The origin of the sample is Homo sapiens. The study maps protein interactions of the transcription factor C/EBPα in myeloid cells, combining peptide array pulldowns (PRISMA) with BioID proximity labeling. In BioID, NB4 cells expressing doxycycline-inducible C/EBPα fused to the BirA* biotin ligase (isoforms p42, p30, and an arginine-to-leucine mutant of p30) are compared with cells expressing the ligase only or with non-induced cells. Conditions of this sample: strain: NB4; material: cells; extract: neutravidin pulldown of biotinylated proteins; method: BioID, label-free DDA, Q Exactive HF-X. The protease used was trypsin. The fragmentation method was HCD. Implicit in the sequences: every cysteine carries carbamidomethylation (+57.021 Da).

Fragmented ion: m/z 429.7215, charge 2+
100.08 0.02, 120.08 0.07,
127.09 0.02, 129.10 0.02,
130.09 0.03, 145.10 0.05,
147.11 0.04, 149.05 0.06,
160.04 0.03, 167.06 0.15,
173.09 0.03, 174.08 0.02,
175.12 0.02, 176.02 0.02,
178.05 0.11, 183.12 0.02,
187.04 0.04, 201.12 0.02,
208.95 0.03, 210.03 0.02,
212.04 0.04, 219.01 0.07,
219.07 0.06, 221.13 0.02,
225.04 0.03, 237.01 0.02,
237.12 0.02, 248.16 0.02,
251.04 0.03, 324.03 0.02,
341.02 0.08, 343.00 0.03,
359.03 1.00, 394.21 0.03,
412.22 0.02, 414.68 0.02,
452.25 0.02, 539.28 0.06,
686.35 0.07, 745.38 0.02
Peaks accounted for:
mz,ion
120.08,imm(F)
129.10,y1-H2O
130.09,y1-NH3
145.10,a2
147.11,y1
173.09,b2
248.16,y2
394.21,y7++
452.25,y4
539.28,y5
686.35,y6
Best hit: ATFSGFTK (secure)
Modifications: none
Molecular formula: C40H59N9O12
Calculated mass: 857.4283 Da
Mass error: +0.1 ppm
Share of listed intensity explained: 18%
Bonds covered: 6 of 7
From protein: Protein C-ets-1 (ETS1, P14921)
Measured neutral mass: 857.428 Da